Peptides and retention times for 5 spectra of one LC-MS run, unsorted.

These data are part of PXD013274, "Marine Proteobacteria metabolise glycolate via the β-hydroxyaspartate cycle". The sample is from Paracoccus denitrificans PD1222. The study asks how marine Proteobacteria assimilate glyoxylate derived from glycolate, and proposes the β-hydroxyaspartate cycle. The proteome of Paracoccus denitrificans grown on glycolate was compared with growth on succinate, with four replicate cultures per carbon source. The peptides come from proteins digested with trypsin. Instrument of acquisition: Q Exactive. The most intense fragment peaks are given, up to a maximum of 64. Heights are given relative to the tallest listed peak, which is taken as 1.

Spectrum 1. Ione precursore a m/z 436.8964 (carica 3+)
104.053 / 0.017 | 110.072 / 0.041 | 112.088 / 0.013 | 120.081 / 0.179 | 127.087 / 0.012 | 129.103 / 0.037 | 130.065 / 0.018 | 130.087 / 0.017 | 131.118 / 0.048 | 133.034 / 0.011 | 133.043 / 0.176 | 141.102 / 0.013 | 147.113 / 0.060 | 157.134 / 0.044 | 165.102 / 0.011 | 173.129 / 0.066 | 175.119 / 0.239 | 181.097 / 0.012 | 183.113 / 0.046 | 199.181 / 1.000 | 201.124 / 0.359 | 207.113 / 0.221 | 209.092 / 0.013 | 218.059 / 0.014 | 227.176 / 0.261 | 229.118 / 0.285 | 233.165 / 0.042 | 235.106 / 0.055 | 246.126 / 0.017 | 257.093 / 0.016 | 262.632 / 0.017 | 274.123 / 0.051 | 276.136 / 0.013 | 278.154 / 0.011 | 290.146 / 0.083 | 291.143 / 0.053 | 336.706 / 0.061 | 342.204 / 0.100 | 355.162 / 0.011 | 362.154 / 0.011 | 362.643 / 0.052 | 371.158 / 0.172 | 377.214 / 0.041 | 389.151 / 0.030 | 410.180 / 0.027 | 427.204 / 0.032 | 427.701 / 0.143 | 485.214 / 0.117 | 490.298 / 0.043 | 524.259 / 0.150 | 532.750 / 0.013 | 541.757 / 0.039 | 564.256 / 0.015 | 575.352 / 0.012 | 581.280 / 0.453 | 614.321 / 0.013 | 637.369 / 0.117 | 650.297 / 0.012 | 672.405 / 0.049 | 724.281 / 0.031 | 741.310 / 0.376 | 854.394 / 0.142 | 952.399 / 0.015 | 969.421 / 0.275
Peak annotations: y_1 +R 175.119, y_2 +D 290.146, y_3 +H 427.204, y_4 +P 524.259, y_4++ 262.632, y_5 +G 581.280, y_5++ 291.143, y_6 +C(cam) 741.310, y_6++ 371.158, y_7 +L 854.394, y_7++ 427.701, y_8 +D 969.421, y_8++ 485.214, y_9++ +I 541.757, b_2 +LL 227.176, y_3-NH3 410.180, y_5-NH3 564.256, y_6-NH3 724.281, y_6-H2O++ 362.154, y_6-NH3++ 362.643, y_8-NH3 952.399, y_9-H2O++ 532.750, a_2 199.181, int. ID-CO 201.124, int. C(cam)G 218.059, int. ID 229.118, int. LC(cam)-CO 246.126, int. LC(cam) 274.123, int. LID 342.204, int. DLC(cam) 389.151, H immonium 110.072, R-NH3 immonium 112.088, C(cam) immonium 133.043
Putative peptide: LLIDLC(cam)GPHDR [99%]
Eluted at 59.8 min

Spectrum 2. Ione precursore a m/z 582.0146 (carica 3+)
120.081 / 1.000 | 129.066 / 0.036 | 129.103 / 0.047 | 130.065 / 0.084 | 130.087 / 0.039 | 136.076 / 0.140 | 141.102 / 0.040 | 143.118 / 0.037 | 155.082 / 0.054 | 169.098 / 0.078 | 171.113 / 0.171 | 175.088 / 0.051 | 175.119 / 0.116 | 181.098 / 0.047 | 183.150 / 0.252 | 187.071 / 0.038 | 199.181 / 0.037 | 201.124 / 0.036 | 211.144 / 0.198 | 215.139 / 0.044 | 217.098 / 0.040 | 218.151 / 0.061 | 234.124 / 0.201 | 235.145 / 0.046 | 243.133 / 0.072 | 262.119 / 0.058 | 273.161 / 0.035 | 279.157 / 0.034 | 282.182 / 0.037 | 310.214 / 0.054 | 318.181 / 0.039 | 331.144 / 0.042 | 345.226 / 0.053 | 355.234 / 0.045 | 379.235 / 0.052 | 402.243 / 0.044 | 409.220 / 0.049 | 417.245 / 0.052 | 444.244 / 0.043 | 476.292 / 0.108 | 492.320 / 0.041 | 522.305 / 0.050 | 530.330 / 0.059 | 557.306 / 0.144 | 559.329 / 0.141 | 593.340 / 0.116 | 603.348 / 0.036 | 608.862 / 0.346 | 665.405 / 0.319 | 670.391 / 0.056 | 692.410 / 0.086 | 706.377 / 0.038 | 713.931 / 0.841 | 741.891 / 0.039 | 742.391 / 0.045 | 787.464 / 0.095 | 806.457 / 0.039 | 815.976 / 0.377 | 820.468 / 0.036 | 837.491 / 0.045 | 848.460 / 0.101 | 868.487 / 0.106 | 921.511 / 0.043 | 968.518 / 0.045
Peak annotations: y_1 +R 175.119, y_4 +LGG 402.243, y_8 848.460, y_10++ +IR 559.329, y_11++ +V 608.862, y_12++ +L 665.405, y_13++ +P 713.931, y_13+++ 476.292, y_14++ +F 787.464, y_15++ +G 815.976, b_2 +IG 171.113, b_3 +F 318.181, a_2 143.118, int. PL-CO 183.150, int. PL 211.144, int. PLV 310.214, F immonium 120.081, Y immonium 136.076
Putative peptide: IGFPLVIRPSYVLGGR [99%]
Eluted at 105.4 min

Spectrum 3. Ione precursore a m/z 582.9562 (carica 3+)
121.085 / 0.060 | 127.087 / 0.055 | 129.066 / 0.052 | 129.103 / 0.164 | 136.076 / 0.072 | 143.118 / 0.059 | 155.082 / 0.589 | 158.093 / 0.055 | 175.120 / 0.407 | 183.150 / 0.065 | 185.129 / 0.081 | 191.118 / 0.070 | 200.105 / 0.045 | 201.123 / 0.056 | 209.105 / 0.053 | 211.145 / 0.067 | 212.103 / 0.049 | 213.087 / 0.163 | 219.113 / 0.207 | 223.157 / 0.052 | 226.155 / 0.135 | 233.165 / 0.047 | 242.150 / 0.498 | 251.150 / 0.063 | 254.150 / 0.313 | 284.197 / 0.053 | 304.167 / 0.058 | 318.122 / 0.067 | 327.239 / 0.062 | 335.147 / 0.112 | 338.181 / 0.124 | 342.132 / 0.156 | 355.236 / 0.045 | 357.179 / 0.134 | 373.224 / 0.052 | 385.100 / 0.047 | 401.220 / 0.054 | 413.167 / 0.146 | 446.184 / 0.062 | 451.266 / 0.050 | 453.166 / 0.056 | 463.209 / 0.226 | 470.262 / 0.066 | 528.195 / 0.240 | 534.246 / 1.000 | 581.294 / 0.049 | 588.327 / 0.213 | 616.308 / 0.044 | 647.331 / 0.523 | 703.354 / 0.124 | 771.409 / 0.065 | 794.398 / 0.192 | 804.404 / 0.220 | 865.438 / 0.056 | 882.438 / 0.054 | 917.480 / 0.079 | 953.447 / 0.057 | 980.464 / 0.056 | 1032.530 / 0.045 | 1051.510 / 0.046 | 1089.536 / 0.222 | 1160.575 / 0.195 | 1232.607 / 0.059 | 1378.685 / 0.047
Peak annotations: y_1 +R 175.120, y_2 +C(cam) 335.147, y_3 +Q 463.209, y_4 +A 534.246, y_5 +I 647.331, y_6 +F 794.398, y_7 +A 865.438, y_8 +D 980.464, y_9 +A 1051.510, b_2 +AG 129.066, b_3 +I 242.150, b_4 +L 355.236, y_1-NH3 158.093, y_2-NH3 318.122, y_3-NH3 446.184, a_4 327.239, int. LP-CO 183.150, int. IA 185.129, int. AF-CO 191.118, int. AQ 200.105, int. LP 211.145, int. PD 213.087, int. AF 219.113, int. GIL 284.197, int. PDE 342.132, int. PDEA 413.167, int. PDEAD 528.195
Putative peptide: AGILPDEADAFIAQC(cam)R [99%]
Eluted at 89.2 min

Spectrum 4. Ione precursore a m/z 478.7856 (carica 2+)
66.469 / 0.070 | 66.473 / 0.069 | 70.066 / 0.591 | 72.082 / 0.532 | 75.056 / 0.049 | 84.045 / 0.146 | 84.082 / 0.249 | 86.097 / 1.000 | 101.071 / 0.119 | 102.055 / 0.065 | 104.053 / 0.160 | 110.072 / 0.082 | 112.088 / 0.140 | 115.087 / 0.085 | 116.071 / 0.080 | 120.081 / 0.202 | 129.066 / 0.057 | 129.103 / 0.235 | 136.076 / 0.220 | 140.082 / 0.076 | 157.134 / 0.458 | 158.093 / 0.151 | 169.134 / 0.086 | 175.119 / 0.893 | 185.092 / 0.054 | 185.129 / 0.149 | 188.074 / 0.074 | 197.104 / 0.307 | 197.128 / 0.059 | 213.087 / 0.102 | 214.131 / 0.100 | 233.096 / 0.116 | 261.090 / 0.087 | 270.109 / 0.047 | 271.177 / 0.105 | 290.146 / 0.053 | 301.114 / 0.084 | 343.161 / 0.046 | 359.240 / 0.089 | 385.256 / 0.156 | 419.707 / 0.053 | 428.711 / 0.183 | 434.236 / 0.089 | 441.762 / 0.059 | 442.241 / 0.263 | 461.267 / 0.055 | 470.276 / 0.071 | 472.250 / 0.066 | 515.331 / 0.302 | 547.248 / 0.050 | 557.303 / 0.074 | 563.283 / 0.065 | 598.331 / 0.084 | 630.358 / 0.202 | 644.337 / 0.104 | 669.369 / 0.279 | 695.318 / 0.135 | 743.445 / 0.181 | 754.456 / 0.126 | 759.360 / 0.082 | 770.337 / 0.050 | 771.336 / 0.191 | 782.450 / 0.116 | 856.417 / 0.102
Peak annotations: y_1 +R 175.119, y_3 +AI 359.240, y_5 +GV 515.331, y_6 +D 630.358, y_7 +L 743.445, b_2 +GR 214.131, b_4 +LD 442.241, b_6 +GV 598.331, b_7 +A 669.369, b_8 +I 782.450, y_1-NH3 158.093, y_2-NH3 271.177, y_8-NH3++ 441.762, b_2-NH3 197.104, a_8 754.456, precursor-NH3++ 470.276, int. AI-CO 157.134, int. AI 185.129, int. DGVA 343.161, V immonium 72.082, L/I immonium 86.097, R-NH3 immonium 112.088
Putative peptide: GRLDGVAIR [99%]
Eluted at 26.0 min

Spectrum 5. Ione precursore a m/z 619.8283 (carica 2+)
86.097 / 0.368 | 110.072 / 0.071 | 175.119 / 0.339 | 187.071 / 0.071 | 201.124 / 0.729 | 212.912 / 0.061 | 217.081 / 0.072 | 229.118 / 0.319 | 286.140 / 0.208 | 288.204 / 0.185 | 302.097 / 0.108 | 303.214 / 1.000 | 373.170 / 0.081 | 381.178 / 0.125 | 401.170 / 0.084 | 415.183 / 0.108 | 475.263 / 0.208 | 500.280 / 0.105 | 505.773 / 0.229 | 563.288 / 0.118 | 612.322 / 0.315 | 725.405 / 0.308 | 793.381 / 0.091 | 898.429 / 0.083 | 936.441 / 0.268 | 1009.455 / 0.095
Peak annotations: y_1 +R 175.119, y_2 +K 303.214, y_4 +GD 475.263, y_5 +H 612.322, y_6 +L 725.405, y_9++ +GEV 505.773, y_10++ +D 563.288, b_2 +ID 229.118, b_3 +G 286.140, b_4 +E 415.183, b_9 936.441, a_2 201.124, int. GE 187.071, int. DGE 302.097, int. DGEV 401.170, L/I immonium 86.097, H immonium 110.072
Putative peptide: IDGEVLHGDKR [99%]
Eluted at 14.7 min